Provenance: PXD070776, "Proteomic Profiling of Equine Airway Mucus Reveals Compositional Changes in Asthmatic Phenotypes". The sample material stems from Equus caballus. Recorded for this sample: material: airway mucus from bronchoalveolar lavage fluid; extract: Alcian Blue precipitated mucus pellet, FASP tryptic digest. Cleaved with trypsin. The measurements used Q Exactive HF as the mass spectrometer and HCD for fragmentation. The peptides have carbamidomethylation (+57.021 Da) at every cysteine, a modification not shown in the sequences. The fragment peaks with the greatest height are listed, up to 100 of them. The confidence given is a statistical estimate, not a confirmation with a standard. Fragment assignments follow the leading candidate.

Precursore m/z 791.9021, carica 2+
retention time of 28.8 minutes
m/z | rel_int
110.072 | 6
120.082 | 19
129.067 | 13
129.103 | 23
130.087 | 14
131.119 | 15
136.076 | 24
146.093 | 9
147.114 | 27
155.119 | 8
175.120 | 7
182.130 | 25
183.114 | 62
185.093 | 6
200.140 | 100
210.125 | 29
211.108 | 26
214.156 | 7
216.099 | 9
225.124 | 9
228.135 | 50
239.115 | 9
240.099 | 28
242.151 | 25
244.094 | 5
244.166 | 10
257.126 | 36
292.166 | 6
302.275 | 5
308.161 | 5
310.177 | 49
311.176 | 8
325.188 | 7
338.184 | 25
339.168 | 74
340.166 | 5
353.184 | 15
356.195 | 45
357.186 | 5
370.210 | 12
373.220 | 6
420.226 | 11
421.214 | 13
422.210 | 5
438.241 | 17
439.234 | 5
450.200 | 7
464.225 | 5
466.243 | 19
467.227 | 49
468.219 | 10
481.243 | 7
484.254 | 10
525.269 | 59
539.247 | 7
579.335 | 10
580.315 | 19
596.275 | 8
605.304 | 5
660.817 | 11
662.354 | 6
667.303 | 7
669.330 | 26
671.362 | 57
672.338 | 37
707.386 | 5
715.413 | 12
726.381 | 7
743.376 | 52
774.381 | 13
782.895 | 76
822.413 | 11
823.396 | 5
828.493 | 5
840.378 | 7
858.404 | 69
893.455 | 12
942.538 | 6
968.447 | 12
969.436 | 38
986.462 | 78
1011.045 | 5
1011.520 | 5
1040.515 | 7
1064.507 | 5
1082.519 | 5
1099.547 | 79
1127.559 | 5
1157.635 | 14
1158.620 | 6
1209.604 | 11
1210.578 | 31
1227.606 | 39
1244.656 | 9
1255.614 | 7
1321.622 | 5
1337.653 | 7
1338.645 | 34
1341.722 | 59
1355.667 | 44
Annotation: 120.082 imm. F, 129.103 y1-H2O, 130.087 y1-NH3, 136.076 imm. Y, 147.114 y1, 200.140 a2, 210.125 b2-H2O, 211.108 b2-NH3, 214.156 QL-CO internal, 216.099 SQ internal, 228.135 b2, 242.151 QL internal, 244.094 QD internal, 257.126 QQ internal, 292.166 y2-H2O, 310.177 y2, 338.184 b3-H2O, 339.168 b3-NH3, 356.195 b3, 370.210 QQL internal, 420.226 y3-H2O, 421.214 y3-NH3, 438.241 y3, 466.243 b4-H2O, 467.227 b4-NH3, 484.254 b4, 525.269 y4, 580.315 b5-NH3, 605.304 y10-H2O 2+, 669.330 y11-H2O 2+, 672.338 y5, 707.386 b6-H2O, 743.376 y6, 782.895 parent-H2O 2+, 822.413 b7-H2O, 823.396 b7-NH3, 858.404 y7, 893.455 b8-H2O, 968.447 y8-H2O, 969.436 y8-NH3, 986.462 y8, 1040.515 b9-H2O, 1082.519 y9-NH3, 1099.547 y9, 1127.559 b10-H2O, 1209.604 y10-H2O, 1210.578 y10-NH3, 1227.606 y10, 1255.614 b11-H2O, 1337.653 y11-H2O, 1338.645 y11-NH3, 1355.667 y11
Rank 1: QVQQLQDAFSQYK
Confidence: confident
Chemical formula: C70H107N19O23
Calculated mass: 1581.7787 Da
Cleavages seen: 11 of 12
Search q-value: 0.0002
Source protein: Surfactant protein D (SFTPD, A0A9L0SW71)
Position in protein: 237-249
Organism: Equus caballus
Order not shown by the fragments: Q1-V2